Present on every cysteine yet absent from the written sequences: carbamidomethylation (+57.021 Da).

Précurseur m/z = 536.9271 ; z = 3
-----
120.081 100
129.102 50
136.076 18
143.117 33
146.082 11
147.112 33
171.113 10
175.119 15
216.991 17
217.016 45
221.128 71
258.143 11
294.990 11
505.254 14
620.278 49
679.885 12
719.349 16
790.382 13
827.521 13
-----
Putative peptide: GLAETEFAAVDQAMR
ID confidence: probable, 90%
Modifications: none | Formula: C68H109N19O24S | Monoisotopic mass: 1607.7614 Da | Error: -1.2 ppm | Bond coverage: 6 of 14 | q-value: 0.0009 | Neutral mass: 1607.759 Da | Residues the ladder does not order: G1-L2, A3-A8, Q12-M14
Ion assignments: 120.081 [imm. F], 143.117 [a2], 171.113 [b2], 175.119 [y1], 505.254 [y4], 620.278 [y5], 719.349 [y6], 790.382 [y7]

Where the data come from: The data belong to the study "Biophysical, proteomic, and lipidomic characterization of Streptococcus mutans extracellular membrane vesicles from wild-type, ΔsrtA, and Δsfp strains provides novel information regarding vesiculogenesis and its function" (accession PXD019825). The sample analysed here came from Streptococcus mutans serotype C. Sample details: material: cytoplasmic membrane; medium: Terleckyj defined medium; genotype: sfp deletion. Cleavage enzyme: trypsin. The data come from Q Exactive HF.